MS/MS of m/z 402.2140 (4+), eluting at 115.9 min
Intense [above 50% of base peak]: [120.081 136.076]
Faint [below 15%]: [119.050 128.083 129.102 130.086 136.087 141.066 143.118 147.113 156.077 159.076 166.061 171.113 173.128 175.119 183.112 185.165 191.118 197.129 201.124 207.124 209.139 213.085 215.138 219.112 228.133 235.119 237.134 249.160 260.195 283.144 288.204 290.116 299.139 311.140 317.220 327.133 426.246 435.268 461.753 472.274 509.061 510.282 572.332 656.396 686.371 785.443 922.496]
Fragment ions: F immonium = 120.081; Y immonium = 136.076; y1+ = 175.119; int PH-CO = 207.124; int HV-CO = 209.139; int PH = 235.119; int HV = 237.134; a2+ = 283.144; y2+ = 288.204; int YY-CO = 299.139; b2+ = 311.140; int YY = 327.133; y3+ = 435.268; y7++ = 461.753; y8++ = 510.282; y4+ = 572.332; y5+ = 686.371; y6+ = 785.443; y7+ = 922.496
Peptide: FYYLPHVNHFIR, almost certain
Modifications: none
Calculated monoisotopic mass: 1604.8252 Da
Error: +1.0 ppm
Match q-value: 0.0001
Precursor neutral mass: 1604.827 Da

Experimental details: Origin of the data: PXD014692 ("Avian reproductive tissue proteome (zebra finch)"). The sample was sourced from Taeniopygia guttata. The study characterises the germline-restricted chromosome (GRC) of the zebra finch and tests whether GRC-linked gene paralogs are translated. Testes from seven males and ovaries from two females were analysed by gel-fractionated shotgun proteomics, searching for peptides specific to GRC-linked versus autosomal paralogs. Proteins were cut into peptides with trypsin. Which instrument and fragmentation? Q Exactive and HCD.